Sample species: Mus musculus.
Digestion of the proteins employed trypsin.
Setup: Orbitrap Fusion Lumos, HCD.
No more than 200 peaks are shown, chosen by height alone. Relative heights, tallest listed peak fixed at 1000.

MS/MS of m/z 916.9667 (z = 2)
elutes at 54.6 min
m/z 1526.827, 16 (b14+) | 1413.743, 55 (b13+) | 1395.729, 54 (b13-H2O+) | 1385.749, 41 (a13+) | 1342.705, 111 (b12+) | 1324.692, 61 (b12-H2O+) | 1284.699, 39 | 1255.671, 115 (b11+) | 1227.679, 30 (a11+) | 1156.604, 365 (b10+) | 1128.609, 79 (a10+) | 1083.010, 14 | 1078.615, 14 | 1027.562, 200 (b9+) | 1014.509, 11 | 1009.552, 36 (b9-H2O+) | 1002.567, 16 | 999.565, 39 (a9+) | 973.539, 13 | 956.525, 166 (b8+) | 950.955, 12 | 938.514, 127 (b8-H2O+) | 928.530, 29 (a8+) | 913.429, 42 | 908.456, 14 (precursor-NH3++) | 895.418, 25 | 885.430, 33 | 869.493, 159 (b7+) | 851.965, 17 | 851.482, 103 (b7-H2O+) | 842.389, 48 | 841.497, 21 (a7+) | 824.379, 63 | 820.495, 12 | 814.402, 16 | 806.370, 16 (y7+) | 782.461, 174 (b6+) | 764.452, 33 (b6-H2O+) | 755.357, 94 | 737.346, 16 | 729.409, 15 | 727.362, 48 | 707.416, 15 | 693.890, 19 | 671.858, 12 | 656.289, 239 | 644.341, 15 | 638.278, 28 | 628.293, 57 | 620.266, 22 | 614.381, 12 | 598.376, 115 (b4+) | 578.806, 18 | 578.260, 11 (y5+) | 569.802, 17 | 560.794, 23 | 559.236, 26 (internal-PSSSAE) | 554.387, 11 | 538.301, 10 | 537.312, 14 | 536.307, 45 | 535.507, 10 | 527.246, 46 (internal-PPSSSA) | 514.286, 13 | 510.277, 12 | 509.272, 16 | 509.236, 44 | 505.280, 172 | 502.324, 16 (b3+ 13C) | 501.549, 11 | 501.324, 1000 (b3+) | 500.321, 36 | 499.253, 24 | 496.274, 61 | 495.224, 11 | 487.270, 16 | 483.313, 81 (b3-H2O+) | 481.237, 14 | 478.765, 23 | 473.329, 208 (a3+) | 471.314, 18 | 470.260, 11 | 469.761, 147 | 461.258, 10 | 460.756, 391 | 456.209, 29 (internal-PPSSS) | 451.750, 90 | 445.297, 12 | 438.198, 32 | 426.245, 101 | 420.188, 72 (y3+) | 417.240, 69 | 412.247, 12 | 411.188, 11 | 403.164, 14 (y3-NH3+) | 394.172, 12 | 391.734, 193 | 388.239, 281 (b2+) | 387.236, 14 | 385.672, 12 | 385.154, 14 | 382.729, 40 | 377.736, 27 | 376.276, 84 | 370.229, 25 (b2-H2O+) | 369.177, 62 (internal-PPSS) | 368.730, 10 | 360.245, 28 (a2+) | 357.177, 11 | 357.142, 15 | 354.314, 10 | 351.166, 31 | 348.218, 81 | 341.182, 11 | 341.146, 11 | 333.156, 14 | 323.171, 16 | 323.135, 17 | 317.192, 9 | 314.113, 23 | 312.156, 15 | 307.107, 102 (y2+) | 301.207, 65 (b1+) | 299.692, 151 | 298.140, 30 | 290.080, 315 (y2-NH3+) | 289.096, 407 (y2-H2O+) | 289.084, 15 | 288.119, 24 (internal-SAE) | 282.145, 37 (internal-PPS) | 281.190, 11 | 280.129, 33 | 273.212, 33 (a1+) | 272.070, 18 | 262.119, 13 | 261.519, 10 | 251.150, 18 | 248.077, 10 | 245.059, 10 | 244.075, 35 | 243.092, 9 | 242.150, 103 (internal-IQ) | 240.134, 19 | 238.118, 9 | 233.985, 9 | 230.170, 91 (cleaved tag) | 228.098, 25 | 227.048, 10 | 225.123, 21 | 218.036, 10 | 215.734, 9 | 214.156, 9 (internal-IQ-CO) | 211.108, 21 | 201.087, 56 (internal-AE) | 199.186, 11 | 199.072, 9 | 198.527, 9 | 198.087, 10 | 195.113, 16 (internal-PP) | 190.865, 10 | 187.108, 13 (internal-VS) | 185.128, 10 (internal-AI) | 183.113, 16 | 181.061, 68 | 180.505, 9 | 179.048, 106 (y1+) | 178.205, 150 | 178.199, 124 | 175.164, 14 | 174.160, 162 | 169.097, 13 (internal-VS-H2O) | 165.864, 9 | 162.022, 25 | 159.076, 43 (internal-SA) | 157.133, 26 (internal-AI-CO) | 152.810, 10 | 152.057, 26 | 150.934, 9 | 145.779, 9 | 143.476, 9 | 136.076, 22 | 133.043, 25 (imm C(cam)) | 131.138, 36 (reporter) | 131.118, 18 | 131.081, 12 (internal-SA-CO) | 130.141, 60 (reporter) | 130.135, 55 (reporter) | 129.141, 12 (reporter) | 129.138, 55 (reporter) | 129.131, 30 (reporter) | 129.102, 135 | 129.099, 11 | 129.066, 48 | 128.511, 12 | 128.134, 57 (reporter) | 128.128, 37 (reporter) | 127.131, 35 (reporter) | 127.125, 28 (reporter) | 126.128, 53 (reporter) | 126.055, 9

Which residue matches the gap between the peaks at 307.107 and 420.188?
The interval measures 113.081 and matches leucine or isoleucine (L/I), residue mass 113.084.

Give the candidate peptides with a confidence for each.
#1 [+229.1629]-ASLPPSSSAEVSAIQC[+57.0215]: confident

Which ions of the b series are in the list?
b1, b2, b3, b4, b6, b7, b8, b9, b10, b11, b12, b13 and b14.